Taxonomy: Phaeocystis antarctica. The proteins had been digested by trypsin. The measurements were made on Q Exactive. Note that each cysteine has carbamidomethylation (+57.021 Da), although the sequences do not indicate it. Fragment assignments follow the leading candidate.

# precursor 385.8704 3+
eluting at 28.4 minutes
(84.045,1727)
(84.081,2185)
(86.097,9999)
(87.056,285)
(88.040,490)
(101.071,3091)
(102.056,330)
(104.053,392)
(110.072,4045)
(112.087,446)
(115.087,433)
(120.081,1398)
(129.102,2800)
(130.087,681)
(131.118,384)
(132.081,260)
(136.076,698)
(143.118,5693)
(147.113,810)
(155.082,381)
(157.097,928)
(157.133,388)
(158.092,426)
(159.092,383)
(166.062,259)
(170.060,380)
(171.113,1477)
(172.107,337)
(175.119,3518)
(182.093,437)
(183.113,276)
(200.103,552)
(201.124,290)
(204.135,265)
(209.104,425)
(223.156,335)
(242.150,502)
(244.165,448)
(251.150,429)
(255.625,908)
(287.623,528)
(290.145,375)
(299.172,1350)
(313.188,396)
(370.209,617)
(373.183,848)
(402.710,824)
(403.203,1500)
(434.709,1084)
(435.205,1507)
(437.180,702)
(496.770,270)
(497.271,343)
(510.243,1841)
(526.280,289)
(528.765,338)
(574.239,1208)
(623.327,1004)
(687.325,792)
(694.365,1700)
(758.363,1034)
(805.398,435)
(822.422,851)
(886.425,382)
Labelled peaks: 175.119 is y1, 290.145 is y2, 437.180 is y3, 574.239 is y4, 287.623 is y4++, 687.325 is y5, 758.363 is y6, 886.425 is y7, 528.765 is y9++, 157.097 is b2, 158.092 is y1-NH3, 373.183 is y3-CH4SO, 510.243 is y4-CH4SO, 255.625 is y4-CH4SO++, 623.327 is y5-CH4SO, 694.365 is y6-CH4SO, 822.422 is y7-CH4SO, 434.709 is y7-H2O++, 435.205 is y7-NH3++, 496.770 is y9-CH4SO++, 129.102 is a2, 143.118 is internal GI-CO, 171.113 is internal GI, 172.107 is internal QA-CO, 200.103 is internal QA, 223.156 is internal LH-CO, 242.150 is internal IQ, 251.150 is internal LH, 299.172 is internal GIQ, 313.188 is internal IQA, 370.209 is internal GIQA, 84.045 is imm. Q-NH3, 86.097 is imm. L/I, 88.040 is imm. D, 101.071 is imm. Q, 104.053 is imm. M, 110.072 is imm. H, 112.087 is imm. R-NH3
Best candidate: VGIQALHM(ox)DR, 99%
Molecular formula: C48H82N16O15S
Monoisotopic mass: 1154.5866 Da
Error: +2.4 ppm
Backbone bonds with an ion: 9 of 9
From protein: Uncharacterized protein (PANT1444_LOCUS8815, A0A7S0EL18)
Protein's organism: Phaeocystis antarctica
Observed mass: 1154.589 Da
Order taken from the database: none